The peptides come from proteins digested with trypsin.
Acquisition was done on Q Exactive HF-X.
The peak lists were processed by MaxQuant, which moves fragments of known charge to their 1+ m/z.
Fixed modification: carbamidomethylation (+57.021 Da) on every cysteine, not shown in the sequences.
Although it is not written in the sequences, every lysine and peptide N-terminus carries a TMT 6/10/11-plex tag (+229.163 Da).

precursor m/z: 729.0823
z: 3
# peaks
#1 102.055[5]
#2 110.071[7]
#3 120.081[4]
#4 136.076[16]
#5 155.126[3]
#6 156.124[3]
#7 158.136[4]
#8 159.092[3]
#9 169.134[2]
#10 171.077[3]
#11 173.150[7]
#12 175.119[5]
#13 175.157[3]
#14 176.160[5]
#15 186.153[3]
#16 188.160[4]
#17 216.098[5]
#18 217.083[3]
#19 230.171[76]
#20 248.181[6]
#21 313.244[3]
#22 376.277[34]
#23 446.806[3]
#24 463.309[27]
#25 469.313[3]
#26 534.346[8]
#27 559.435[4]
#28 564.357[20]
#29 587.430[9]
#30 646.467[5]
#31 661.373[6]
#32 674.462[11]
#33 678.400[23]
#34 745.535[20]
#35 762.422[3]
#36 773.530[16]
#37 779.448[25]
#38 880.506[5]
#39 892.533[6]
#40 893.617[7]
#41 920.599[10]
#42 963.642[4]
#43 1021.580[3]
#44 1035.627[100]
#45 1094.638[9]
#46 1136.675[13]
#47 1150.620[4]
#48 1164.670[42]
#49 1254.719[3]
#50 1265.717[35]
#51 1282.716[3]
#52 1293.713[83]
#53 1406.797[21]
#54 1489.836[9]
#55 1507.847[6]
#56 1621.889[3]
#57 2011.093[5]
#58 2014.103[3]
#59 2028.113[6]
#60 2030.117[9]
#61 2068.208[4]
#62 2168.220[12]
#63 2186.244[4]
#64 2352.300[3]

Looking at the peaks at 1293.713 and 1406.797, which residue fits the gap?
For a gap of 113.084, the match is leucine or isoleucine (L/I), with residue mass 113.084.

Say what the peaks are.
imm E (102.055), imm F (120.081), internal-TN (216.098), whole tag (230.171), y1 (376.277), y2 (463.309), a1 (559.435), y3 (564.357), b1 (587.430), a2 (646.467), y4-NH3 (661.373), b2 (674.462), y4 (678.400), a3 (745.535), y5-NH3 (762.422), b3 (773.530), y5 (779.448), y6 (892.533), b4 (920.599), y7 (1021.580), b5 (1035.627), a6 (1136.675), y8 (1150.620), b6 (1164.670), a7 (1265.717), b7 (1293.713), b8 (1406.797), b9-H2O (1489.836), b9 (1507.847), b10 (1621.889)

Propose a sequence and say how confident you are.
KSVFDEELTNTSK
Match confidence: 99%
Other possibilities: none in contention

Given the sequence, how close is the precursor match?
The deviation from the calculated m/z of 729.0822 is +0.2 ppm.

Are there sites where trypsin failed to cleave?
Uncut after K1; total 1.